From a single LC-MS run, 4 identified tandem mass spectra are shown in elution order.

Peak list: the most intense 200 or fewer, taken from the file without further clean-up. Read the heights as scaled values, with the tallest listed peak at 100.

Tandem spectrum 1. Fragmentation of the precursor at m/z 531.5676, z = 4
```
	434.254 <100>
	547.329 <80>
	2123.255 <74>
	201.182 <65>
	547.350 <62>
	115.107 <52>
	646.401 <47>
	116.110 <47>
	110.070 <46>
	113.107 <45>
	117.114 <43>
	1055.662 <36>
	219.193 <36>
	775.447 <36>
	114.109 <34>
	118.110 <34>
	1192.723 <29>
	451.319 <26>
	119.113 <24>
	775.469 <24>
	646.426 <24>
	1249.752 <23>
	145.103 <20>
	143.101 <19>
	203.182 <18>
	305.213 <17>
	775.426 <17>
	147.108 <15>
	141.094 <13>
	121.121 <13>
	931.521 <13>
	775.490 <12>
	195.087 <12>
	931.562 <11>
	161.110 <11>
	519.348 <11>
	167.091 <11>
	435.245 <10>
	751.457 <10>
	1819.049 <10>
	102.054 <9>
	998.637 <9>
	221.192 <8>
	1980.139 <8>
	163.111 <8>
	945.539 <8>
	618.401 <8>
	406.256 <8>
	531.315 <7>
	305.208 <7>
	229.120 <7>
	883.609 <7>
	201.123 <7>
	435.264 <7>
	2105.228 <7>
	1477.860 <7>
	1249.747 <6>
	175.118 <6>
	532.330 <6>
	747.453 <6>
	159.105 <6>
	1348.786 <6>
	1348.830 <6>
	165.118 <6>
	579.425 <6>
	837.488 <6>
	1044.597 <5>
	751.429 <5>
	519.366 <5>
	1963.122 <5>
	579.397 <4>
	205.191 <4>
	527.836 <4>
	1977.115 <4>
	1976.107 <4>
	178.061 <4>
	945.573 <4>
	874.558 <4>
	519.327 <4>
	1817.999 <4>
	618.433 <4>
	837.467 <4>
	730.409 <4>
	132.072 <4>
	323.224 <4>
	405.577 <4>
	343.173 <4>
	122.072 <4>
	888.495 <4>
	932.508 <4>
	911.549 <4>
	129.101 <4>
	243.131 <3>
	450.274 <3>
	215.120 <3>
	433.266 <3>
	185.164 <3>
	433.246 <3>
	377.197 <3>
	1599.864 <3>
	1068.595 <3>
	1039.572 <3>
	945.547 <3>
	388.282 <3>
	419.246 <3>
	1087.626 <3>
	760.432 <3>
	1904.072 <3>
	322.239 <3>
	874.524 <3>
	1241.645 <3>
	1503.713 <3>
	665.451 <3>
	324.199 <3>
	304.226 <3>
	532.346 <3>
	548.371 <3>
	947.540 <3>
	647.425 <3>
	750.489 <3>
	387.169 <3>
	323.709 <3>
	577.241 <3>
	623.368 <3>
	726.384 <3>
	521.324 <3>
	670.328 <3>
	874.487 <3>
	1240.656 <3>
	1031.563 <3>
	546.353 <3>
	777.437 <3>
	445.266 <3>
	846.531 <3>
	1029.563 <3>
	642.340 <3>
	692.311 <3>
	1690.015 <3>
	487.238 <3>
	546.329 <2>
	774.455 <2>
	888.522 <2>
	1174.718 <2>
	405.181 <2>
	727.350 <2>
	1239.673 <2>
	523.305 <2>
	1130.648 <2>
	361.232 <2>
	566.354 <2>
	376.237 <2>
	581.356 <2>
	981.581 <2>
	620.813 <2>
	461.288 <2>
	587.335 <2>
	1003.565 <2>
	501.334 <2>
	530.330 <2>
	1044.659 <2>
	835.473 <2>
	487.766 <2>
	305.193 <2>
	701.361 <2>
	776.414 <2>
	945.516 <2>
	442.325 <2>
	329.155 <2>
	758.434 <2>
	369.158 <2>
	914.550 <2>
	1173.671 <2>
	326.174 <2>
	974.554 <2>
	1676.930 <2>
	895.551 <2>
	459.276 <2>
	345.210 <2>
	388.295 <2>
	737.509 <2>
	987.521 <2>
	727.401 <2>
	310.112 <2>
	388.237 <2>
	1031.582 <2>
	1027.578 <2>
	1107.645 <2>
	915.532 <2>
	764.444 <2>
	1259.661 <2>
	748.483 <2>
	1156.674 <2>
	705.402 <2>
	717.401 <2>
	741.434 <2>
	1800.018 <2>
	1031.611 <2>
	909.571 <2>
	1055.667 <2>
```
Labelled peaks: 451.319 (y1 +K[iTRAQ8plex]), 883.609 (y2 +K[iTRAQ8plex]), 998.637 (y3 +D), 1055.662 (y4 +G), 1192.723 (y5 +H), 1249.747 (y6 +G), 1348.830 (y7 +V), 450.274 (y7^3+), 1477.860 (y8 +E), 1690.015 (y10 +LV), 434.254 (b1 +[iTRAQ8plex]-E), 547.329 (b2 +L), 646.401 (b3 +V), 775.447 (b4 +E), 874.524 (b5 +V), 931.521 (b6 +G), 1068.595 (b7 +H), 1240.656 (b9 +GD), 620.813 (b9^2+), 519.327 (y4-18^2+), 1174.718 (y5-18), 406.256 (a1), 519.348 (a2), 618.401 (a3), 747.453 (a4), 2123.255 (precursor), 310.112 (int(HGD)), 102.054 (imm. E), 110.070 (imm. H), 305.213 (tag ion), 113.107 (reporter ion), 114.109 (reporter ion), 115.107 (reporter ion), 116.110 (reporter ion), 117.114 (reporter ion), 118.110 (reporter ion), 119.113 (reporter ion), 121.121 (reporter ion)
Proposed peptide: [iTRAQ8plex]-ELVEVGHGDK[iTRAQ8plex]K[iTRAQ8plex]
Certainty: 99%
Formula: C73[13C]21H159N24[15N]3O27

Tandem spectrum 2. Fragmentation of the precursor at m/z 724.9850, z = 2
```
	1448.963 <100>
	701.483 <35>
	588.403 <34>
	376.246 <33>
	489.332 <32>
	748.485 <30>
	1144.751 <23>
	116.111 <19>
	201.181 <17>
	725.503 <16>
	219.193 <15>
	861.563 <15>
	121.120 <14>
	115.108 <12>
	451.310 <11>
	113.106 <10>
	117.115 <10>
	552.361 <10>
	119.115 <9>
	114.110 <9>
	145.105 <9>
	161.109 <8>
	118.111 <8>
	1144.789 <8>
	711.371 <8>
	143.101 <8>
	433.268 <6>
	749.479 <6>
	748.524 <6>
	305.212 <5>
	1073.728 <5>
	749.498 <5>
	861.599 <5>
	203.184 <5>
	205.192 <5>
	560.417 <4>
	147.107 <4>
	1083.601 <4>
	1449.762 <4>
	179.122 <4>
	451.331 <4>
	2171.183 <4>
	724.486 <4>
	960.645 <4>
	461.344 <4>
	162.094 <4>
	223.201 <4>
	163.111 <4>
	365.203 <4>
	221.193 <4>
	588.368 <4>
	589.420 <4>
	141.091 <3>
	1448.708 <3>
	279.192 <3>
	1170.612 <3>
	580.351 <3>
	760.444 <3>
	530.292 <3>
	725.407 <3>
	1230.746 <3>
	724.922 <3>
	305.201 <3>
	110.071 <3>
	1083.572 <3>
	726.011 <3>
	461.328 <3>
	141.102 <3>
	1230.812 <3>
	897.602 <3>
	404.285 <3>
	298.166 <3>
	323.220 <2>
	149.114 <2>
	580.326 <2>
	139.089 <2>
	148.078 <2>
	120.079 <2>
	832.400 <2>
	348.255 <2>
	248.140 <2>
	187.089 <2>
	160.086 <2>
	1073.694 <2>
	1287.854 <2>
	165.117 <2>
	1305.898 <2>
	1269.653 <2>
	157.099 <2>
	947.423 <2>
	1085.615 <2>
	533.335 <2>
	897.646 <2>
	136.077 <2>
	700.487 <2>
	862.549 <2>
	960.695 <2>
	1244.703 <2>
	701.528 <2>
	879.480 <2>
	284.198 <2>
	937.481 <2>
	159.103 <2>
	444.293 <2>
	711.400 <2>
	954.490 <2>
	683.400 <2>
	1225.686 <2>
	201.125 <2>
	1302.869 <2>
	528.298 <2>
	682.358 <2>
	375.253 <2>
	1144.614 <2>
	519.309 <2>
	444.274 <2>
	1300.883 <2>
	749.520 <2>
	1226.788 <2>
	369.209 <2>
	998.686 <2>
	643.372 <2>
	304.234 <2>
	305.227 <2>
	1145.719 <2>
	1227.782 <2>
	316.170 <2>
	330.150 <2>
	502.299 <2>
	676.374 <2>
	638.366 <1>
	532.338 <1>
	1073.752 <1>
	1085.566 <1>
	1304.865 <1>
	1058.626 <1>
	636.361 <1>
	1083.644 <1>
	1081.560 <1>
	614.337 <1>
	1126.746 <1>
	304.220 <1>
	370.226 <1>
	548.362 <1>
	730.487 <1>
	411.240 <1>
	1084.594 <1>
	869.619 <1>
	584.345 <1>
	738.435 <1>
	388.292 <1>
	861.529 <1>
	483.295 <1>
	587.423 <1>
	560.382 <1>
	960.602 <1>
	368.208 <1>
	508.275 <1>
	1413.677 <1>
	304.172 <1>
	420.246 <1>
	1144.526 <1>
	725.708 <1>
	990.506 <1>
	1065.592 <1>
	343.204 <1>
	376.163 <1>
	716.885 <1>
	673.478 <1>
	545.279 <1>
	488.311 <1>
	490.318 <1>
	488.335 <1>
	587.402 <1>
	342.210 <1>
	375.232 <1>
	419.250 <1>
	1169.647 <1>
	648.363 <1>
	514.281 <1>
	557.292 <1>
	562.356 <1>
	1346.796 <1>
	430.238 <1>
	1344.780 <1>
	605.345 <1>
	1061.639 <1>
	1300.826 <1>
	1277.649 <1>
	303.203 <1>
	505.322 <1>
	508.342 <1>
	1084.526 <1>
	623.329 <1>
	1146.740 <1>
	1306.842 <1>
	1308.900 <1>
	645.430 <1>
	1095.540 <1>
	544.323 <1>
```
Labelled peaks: 451.310 (y1 +K[iTRAQ8plex]), 552.361 (y2 +T), 748.485 (y4 +PV), 861.563 (y5 +L), 960.645 (y6 +V), 1073.728 (y7 +L), 376.246 (b1 +[iTRAQ8plex]-A), 489.332 (b2 +L), 588.403 (b3 +V), 701.483 (b4 +L), 897.602 (b6 +PV), 348.255 (a1), 461.344 (a2), 560.417 (a3), 1448.963 (precursor), 305.212 (tag ion), 113.106 (reporter ion), 114.110 (reporter ion), 115.108 (reporter ion), 116.111 (reporter ion), 117.115 (reporter ion), 118.111 (reporter ion), 119.115 (reporter ion), 121.120 (reporter ion)
Proposed peptide: [iTRAQ8plex]-ALVLPVTK[iTRAQ8plex]
Certainty: 99%
Formula: C54[13C]14H121N15[15N]2O16

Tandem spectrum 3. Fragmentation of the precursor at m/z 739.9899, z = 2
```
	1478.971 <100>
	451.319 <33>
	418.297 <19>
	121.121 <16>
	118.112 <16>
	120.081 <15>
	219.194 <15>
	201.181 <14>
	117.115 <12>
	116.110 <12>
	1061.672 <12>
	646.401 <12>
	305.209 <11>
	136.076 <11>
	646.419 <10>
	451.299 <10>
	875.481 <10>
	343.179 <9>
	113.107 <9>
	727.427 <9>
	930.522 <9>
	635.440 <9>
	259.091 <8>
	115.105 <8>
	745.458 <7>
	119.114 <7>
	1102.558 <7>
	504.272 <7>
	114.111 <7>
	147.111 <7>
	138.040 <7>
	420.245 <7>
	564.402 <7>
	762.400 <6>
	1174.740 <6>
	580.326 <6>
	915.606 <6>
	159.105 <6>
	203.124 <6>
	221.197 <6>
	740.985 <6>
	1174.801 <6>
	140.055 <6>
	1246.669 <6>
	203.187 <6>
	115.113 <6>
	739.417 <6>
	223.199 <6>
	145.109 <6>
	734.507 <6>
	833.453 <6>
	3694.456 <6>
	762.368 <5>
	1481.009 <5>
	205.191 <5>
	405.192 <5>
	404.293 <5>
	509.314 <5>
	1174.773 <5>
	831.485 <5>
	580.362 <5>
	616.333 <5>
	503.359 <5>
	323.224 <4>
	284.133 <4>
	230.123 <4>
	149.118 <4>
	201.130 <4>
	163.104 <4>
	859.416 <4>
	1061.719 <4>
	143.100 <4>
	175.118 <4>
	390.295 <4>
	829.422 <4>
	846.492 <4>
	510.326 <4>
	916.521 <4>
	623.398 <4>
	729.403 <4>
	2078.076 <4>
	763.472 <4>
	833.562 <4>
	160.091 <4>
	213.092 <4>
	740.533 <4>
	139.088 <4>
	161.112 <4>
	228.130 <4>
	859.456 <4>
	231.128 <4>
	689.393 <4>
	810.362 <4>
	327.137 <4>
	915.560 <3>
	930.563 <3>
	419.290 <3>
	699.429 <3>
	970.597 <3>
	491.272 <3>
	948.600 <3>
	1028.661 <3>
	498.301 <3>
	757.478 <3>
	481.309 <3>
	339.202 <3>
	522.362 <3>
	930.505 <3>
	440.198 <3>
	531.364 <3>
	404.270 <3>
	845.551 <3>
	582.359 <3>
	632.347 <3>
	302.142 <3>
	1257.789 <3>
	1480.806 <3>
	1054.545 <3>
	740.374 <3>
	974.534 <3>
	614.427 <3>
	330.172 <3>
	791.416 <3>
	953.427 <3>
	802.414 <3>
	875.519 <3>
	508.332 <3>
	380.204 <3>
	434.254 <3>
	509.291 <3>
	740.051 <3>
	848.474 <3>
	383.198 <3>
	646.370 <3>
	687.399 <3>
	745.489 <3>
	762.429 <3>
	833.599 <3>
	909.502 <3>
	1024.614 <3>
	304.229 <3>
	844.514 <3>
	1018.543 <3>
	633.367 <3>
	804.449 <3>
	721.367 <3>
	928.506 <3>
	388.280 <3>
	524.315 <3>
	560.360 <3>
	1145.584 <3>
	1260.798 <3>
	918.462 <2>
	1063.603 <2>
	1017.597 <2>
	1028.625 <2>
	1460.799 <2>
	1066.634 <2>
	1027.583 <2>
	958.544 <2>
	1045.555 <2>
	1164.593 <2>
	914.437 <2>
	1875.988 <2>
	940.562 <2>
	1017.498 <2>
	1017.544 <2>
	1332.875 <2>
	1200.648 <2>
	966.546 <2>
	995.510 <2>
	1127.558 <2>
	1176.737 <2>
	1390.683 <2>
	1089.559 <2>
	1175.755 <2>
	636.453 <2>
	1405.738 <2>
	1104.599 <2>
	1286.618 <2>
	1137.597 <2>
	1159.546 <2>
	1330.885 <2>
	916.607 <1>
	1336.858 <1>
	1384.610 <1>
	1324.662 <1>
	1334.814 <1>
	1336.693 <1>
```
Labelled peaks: 451.319 (y1 +K[iTRAQ8plex]), 564.402 (y2 +L), 635.440 (y3 +A), 734.507 (y4 +V), 833.562 (y5 +V), 948.600 (y6 +D), 1061.672 (y7 +L), 418.297 (b1 +[iTRAQ8plex]-I), 646.401 (b3 +LD), 1028.661 (b7), 390.295 (a1), 1478.971 (precursor), 113.107 (reporter ion), 114.111 (reporter ion), 115.105 (reporter ion), 115.113 (reporter ion), 116.110 (reporter ion), 117.115 (reporter ion), 118.112 (reporter ion), 119.114 (reporter ion), 121.121 (reporter ion)
Proposed peptide: [iTRAQ8plex]-ILDVVALK[iTRAQ8plex]
Certainty: 99%
Formula: C55[13C]14H123N15[15N]2O17

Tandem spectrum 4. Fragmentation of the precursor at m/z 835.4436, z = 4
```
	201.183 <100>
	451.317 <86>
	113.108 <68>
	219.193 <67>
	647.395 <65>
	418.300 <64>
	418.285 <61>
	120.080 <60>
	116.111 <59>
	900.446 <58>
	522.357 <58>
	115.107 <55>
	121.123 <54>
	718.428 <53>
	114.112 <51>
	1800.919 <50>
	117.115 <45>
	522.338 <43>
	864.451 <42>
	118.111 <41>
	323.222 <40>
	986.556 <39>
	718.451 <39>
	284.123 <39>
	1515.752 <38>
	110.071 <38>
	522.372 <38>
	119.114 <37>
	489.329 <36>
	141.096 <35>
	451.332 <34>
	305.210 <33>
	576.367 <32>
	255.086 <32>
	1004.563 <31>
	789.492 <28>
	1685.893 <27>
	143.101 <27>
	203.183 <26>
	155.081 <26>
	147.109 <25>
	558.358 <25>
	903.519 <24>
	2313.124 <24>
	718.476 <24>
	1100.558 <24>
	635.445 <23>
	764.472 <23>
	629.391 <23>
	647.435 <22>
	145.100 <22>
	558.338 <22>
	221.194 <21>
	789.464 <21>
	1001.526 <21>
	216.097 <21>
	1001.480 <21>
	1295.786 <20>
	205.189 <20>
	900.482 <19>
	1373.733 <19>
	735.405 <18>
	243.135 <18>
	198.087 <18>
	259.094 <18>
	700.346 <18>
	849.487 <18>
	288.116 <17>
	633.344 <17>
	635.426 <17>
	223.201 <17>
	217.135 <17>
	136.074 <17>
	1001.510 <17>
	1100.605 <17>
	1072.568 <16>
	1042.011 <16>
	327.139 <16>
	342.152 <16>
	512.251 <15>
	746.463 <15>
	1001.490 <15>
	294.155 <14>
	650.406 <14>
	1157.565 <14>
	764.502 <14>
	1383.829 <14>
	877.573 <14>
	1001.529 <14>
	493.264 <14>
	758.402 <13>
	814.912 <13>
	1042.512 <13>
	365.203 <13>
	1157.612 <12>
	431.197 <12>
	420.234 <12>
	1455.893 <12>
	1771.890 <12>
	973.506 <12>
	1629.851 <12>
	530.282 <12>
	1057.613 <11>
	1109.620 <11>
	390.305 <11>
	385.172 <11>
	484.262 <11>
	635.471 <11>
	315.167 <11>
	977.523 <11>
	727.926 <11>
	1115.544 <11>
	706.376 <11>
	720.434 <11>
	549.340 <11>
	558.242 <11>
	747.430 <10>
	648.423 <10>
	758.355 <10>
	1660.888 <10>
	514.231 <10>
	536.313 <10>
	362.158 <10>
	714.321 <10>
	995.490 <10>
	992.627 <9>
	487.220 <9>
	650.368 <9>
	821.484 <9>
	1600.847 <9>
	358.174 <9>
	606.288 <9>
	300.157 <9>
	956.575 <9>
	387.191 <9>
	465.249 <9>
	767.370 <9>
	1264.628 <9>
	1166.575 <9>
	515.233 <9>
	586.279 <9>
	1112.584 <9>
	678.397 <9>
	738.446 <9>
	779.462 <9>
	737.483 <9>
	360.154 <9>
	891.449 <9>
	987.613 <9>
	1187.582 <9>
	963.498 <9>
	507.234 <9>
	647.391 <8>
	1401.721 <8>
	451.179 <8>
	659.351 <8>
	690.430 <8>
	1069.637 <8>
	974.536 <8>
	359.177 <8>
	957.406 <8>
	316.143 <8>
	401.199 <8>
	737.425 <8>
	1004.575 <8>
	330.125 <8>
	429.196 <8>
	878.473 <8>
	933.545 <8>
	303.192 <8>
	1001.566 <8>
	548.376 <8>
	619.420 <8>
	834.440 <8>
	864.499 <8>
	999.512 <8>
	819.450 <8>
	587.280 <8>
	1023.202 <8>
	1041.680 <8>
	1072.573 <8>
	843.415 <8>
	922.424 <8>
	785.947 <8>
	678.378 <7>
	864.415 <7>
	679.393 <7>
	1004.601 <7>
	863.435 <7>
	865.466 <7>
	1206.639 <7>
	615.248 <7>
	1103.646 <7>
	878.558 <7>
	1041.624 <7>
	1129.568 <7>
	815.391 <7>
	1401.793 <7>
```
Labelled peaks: 451.317 (y1 +K[iTRAQ8plex]), 522.357 (y2 +A), 635.445 (y3 +L), 764.472 (y4 +E), 877.573 (y5 +L), 418.300 (b1 +[iTRAQ8plex]-L), 549.340 (b2 +M), 678.378 (b3 +E), 735.405 (b4 +G), 864.451 (b5 +E), 1001.510 (b6 +H), 1100.558 (b7 +V), 1157.612 (b8 +G), 1401.721 (b10 +PF), 1515.752 (b11 +N), 814.912 (b12^2+ +L), 1685.893 (b13 +G), 900.446 (b14^2+ +N), 1115.544 (b18^2+), 746.463 (y4-18), 891.449 (b14-18^2+), 2313.124 (b19-18), 1157.565 (b19-17^2+), 390.305 (a1), 973.506 (a6), 1373.733 (a10), 284.123 (int(PGE)), 431.197 (int(PGEF)), 110.071 (imm. H), 113.108 (reporter ion), 114.112 (reporter ion), 115.107 (reporter ion), 116.111 (reporter ion), 117.115 (reporter ion), 118.111 (reporter ion), 119.114 (reporter ion), 121.123 (reporter ion)
Proposed peptide: [iTRAQ8plex]-LMEGEHVGPFNLGNPGEFTMLELAK[iTRAQ8plex]
Certainty: 99%
Formula: C136[13C]14H236N36[15N]2O43S2

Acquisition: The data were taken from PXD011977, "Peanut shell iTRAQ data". Biological source: Arachis hypogaea. enzyme=trypsin. Spectrometer: TripleTOF 5600.